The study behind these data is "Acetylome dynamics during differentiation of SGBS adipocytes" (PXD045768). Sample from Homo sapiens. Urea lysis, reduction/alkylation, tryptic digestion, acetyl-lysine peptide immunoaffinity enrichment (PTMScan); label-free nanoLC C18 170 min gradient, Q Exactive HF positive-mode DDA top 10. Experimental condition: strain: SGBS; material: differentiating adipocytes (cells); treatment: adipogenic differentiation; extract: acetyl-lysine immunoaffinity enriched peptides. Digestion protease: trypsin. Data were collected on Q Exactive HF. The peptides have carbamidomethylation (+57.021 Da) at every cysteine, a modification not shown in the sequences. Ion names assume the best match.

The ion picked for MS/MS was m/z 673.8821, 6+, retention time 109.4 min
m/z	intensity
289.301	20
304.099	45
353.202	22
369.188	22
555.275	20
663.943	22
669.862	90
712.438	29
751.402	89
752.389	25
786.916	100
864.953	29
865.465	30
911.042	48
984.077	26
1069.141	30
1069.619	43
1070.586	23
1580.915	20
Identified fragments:
ion	m/z
y11²⁺	669.862
y13²⁺ +AY	786.916
y15²⁺ +GV	864.953
b7	751.402
Top candidate: MVPPVQVSPLIKLGRYSALFLGVAYGATRYNYLKPR 60%